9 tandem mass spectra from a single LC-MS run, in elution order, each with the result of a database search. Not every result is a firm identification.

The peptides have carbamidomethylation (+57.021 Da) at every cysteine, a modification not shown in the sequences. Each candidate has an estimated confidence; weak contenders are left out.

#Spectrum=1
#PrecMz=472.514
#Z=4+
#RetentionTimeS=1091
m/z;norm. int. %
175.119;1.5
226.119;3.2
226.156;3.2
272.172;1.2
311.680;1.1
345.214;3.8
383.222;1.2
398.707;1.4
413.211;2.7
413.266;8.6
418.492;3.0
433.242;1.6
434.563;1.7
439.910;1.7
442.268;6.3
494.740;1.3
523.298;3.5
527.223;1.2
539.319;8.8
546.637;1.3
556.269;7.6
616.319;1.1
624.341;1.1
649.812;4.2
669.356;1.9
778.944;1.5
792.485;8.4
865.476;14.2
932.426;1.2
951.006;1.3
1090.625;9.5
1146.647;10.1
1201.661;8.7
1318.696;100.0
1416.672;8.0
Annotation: y3 345.21 | y4 442.27 | y5 539.32 | y8 865.48 | y8(2+) 433.24 | y10 1090.63 | y14(2+) 778.94 | b5 556.27 | b6 669.36 | b11(2+) 624.34 | y6-H2O(2+) 311.68 | y11-NH3 1201.66
Possible peptides:
#1 N(+0.98)SKPQIQPKPQTPPPTK | good, 95%
Intensity explained: 28%
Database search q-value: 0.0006
From protein: Synapsin-1 (LOC113054931, A0A6P6KYS6)

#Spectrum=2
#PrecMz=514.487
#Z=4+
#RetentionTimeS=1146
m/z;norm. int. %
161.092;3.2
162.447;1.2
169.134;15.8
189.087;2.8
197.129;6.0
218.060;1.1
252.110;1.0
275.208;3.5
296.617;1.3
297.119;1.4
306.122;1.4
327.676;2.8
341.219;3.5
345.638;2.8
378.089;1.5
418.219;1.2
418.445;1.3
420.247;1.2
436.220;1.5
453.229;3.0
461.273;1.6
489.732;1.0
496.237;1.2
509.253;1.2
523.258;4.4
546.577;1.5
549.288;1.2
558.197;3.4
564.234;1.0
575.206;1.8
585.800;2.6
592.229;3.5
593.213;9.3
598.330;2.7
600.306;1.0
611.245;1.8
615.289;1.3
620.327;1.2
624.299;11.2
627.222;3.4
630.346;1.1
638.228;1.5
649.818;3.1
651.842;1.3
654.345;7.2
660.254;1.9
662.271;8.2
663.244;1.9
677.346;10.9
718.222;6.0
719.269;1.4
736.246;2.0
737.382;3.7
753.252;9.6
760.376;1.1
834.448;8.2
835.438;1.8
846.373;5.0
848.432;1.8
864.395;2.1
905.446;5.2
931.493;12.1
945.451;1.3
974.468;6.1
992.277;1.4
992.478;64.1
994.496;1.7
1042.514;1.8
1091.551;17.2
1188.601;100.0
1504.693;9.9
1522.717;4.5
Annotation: y2 275.21 | y4 461.27 | y5 598.33 | y7 848.43 | y8 905.45 | y8(2+) 453.23 | y9 992.48 | y10 1091.55 | y11 1188.60 | b2 189.09 | y9-H2O 974.47 | y11-H2O(2+) 585.80 | b7-H2O 736.25 | a2 161.09 | internal-PV-CO 169.13 | internal-PV 197.13 | internal-CG 218.06 | internal-CGC 378.09
Possible peptides:
#1 STTSCGCLPVSGSYHGEKK | firm, 99%
Intensity explained: 57%
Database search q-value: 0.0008

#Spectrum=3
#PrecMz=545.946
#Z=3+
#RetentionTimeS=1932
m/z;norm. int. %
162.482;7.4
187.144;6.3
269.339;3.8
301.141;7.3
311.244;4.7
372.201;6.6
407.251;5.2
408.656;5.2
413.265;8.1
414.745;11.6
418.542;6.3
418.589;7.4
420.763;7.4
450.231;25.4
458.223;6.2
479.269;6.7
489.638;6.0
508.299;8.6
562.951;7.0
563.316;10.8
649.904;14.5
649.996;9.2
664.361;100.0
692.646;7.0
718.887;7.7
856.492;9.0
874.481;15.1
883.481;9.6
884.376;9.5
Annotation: y4 450.23 | y5 563.32 | y6 664.36 | b3 407.25 | b4 508.30 | y8-H2O 856.49 | b8-H3PO4 874.48
Possible peptides:
#1 RHLTSS(+79.97)PITLSTSR | fair, 65%
#2 RHLTS(+79.97)SPITLSTSR | speculative, 20%

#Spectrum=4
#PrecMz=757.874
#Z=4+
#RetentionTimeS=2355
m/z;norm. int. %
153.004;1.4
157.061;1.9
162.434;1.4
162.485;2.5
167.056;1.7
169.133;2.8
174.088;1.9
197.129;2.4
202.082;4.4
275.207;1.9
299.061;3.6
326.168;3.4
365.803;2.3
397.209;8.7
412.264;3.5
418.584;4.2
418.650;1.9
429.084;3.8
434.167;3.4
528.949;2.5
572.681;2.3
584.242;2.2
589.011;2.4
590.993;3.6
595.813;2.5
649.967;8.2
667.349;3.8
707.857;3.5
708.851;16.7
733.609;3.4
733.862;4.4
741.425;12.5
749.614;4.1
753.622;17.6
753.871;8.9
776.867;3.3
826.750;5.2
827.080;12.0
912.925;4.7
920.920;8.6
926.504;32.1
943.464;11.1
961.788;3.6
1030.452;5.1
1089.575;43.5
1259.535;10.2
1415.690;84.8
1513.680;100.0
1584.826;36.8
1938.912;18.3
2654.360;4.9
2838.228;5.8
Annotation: y2 275.21 | y3 412.26 | y6 741.43 | y8 926.50 | y9 1089.58 | y14 1584.83 | y14(3+) 528.95 | y23(3+) 826.75 | b2 202.08 | b10 1030.45 | b12 1259.54 | b18(2+) 920.92 | b4-H2O 434.17 | a2 174.09 | precursor-NH3(4+) 753.62 | internal-PVE 326.17 | internal-PVEA 397.21 | precursor-NH3(4+) isotope 753.87 | y23(3+) isotope 827.08
Possible peptides:
#1 NSSYVHGGLDNN(+0.98)GKPVEAVYGQSEIHKK | fair, 80%
#2 NSSYVHGGLDN(+0.98)NGKPVEAVYGQSEIHKK | speculative, 10%
From protein: Ras GTPase-activating protein-binding protein 1-like (LOC113057821, A0A6P6L9A7)

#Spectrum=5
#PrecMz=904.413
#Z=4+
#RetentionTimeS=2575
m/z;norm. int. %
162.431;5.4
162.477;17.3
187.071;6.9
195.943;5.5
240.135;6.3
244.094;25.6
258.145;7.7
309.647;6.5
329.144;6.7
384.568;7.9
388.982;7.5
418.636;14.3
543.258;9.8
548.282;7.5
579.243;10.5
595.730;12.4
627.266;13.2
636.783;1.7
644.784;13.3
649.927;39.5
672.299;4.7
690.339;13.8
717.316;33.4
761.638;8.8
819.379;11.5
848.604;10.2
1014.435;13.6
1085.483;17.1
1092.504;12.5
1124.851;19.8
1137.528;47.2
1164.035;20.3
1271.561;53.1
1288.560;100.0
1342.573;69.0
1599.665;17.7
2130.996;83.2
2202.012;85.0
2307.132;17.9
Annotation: y6 690.34 | y7 819.38 | y11 1288.56 | y11(2+) 644.78 | y19 2131.00 | y20 2202.01 | b9 1014.44 | b10 1085.48 | b13 1342.57 | b16 1599.67 | b23(2+) 1164.04 | y2-NH3 258.15 | y20-H2O(2+) 1092.50 | internal-GE 187.07 | internal-EN 244.09 | internal-AEAG 329.14
Possible peptides:
#1 E(+14.02)QESTQPAEAGEAAADGQTIEKAPENEEASQEQK | speculative, 15%
#2 EQE(+14.02)STQPAEAGEAAADGQTIEKAPENEEASQEQK | speculative, 15%

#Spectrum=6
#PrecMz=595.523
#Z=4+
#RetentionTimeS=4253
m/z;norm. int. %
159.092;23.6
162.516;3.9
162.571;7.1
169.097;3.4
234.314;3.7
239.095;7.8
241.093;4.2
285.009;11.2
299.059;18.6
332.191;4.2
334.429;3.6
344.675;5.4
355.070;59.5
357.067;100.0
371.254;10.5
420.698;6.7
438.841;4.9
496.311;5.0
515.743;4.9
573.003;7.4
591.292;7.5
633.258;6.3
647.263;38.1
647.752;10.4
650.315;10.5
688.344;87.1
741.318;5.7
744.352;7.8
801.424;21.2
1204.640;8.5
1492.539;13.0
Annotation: y3 332.19 | y6 591.29 | y7 688.34 | y7(2+) 344.68 | y8 801.42 | immonium W 159.09
Possible peptides:
#1 SSESHHGGS(+79.97)PIHWVLPAGMNAK | speculative, 25%
#2 S(+79.97)SESHHGGSPIHWVLPAGMNAK | speculative, 20%
#3 SS(+79.97)ESHHGGSPIHWVLPAGMNAK | speculative, 10%
#4 SSES(+79.97)HHGGSPIHWVLPAGMNAK | speculative, 5%

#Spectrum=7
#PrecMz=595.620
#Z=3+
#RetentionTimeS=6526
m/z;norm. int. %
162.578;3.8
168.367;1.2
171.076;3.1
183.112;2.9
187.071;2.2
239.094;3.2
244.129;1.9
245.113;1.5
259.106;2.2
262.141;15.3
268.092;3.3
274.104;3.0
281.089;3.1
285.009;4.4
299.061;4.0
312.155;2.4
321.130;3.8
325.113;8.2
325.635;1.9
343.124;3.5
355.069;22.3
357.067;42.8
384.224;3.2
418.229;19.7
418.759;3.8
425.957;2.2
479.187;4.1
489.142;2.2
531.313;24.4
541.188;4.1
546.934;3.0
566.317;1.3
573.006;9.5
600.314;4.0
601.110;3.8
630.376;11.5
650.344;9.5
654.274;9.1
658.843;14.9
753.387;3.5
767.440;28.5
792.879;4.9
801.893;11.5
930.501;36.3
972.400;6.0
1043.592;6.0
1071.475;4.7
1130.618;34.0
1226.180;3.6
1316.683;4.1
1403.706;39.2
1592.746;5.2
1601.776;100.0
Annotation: y2 262.14 | y4 418.23 | y5 531.31 | y6 630.38 | y7 767.44 | y7(2+) 384.22 | y8 930.50 | y9 1043.59 | y10 1130.62 | y12 1316.68 | y12(2+) 658.84 | y13 1403.71 | b2 281.09 | y2-H2O 244.13 | y2-NH3 245.11 | b2-H3PO4 183.11 | internal-GE 187.07 | internal-SGE 274.10
Possible peptides:
#1 LS(+79.97)TSGESLYHVLGVDK | good, 90%
Intensity explained: 45%

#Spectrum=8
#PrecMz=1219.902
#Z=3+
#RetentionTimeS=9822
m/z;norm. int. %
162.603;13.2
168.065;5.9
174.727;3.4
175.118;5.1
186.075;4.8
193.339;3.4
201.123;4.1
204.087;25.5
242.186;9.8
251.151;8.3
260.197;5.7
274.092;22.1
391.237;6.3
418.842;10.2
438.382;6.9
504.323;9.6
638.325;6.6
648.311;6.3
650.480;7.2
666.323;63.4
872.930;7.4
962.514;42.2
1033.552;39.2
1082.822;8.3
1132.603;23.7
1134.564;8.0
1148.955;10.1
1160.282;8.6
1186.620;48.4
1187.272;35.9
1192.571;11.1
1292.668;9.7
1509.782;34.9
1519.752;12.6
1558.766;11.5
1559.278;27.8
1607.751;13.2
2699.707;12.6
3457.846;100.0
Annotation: y2 260.20 | y3 391.24 | y4 504.32 | y8 962.51 | y9 1033.55 | y10 1132.60 | y11 1292.67 | y13 1519.75 | b2 251.15 | b7 666.32 | y2-H2O 242.19 | y11-NH3(2+) 638.33 | b7-H2O 648.31
Possible peptides:
#1 LHGTGAEPGTGTIS(+79.97)PSESSQYVQCVAGCLQLMLK with an M+1 precursor | tentative, 60%
#2 LHGTGAEPGTGTISPS(+79.97)ESSQYVQCVAGCLQLMLK with an M+1 precursor | speculative, 5%
#3 LHGTGAEPGTGTISPSESS(+79.97)QYVQCVAGCLQLMLK with an M+1 precursor | speculative, 5%
#4 LHGTGAEPGTGT(+79.97)ISPSESSQYVQCVAGCLQLMLK with an M+1 precursor | speculative, 5%

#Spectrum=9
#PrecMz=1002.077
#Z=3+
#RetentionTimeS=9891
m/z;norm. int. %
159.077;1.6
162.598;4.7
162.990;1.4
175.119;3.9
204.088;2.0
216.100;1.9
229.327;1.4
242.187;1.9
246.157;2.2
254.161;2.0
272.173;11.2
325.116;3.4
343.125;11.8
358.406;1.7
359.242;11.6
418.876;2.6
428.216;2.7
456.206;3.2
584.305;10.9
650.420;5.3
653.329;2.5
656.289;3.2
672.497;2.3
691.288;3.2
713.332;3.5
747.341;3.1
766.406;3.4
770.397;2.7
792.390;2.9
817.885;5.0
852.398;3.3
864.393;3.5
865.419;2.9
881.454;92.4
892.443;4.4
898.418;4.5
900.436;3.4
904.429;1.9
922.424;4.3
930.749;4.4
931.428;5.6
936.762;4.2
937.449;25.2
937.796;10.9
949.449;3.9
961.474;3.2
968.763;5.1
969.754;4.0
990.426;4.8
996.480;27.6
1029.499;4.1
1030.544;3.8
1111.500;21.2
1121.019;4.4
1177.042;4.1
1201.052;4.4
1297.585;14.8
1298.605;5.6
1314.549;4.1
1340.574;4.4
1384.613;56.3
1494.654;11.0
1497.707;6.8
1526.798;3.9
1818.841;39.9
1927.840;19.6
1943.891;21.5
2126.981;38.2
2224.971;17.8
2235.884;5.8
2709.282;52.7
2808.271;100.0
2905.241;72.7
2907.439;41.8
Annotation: y1 175.12 | y2 246.16 | y3 359.24 | y7 881.45 | y8 996.48 | y9 1111.50 | y10 1297.59 | y11 1384.61 | y12 1497.71 | y13(2+) 817.89 | y15 1818.84 | b2 159.08 | y14-H2O(2+) 852.40 | y18-H3PO4(2+) 1029.50 | y19-H3PO4 2224.97 | y20-H3PO4(2+) 1177.04 | b4-H3PO4 343.13 | b5-H3PO4 456.21 | b6-H3PO4 584.31 | b8-H3PO4 864.39
Possible peptides:
#1 SAS(+79.97)DIKS(+79.97)LGS(+79.97)PSHLSWDDPFYDIAR | tentative, 50%
#2 S(+79.97)ASDIKS(+79.97)LGS(+79.97)PSHLSWDDPFYDIAR | speculative, 30%
#3 SAS(+79.97)DIKS(+79.97)LGSPS(+79.97)HLSWDDPFYDIAR | speculative, 5%
#4 S(+79.97)ASDIKS(+79.97)LGSPS(+79.97)HLSWDDPFYDIAR | speculative, 5%
From protein: Rho GTPase-activating protein 1-like (LOC113051460, A0A6P6KFY1)

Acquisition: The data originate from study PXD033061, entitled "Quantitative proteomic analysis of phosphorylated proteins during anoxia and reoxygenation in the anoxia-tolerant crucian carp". Origin (species): Carassius carassius. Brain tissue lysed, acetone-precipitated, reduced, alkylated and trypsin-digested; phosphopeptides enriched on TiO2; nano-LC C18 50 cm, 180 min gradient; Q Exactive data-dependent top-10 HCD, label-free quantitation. Sample conditions: material: brain; extract: phosphopeptides (TiO2 enrichment). Cleaved with trypsin. Acquired on Q Exactive.